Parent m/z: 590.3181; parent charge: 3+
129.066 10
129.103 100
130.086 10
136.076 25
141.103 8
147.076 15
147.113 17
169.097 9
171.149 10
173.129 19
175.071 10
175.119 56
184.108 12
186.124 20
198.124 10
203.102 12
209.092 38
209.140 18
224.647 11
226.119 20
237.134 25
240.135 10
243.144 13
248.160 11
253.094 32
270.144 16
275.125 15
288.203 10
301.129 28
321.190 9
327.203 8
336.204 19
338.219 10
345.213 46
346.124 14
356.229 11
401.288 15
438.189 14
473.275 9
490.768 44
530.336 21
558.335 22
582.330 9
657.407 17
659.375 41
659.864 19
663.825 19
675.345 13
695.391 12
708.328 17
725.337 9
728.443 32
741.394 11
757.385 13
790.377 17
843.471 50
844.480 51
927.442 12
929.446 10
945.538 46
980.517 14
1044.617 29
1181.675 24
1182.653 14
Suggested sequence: SSIYHHVTGKEELLR (confident, 99%)
Modified residues: none
Error: +3.2 ppm
Intensity explained: 33%
Bonds covered: 12 of 14
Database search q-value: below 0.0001
Observed mass: 1767.932 Da
Annotated peaks: Imm-Y at 136.076 | a2 at 147.076 | b2 at 175.071 | y1 at 175.119 | b3-H2O at 270.144 | y2 at 288.203 | y5-H2O++ at 321.190 | y3 at 401.288 | int(YHH) at 438.189 | y8++ at 473.275 | y4 at 530.336 | y10-H2O++ at 582.330 | y5 at 659.375 | y11++ at 659.864 | b6 at 725.337 | y12++ at 741.394 | y7 at 844.480 | y8 at 945.538 | y9 at 1044.617 | y10 at 1181.675

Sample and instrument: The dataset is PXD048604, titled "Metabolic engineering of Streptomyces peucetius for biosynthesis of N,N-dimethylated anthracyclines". In terms of species, the sample is from Streptomyces peucetius subsp. caesius. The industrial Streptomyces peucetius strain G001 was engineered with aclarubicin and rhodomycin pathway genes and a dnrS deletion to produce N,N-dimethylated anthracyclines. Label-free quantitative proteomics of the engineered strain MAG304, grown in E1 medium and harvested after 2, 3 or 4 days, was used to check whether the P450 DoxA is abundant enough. The digesting enzyme was trypsin. Measured on Q Exactive HF (HCD).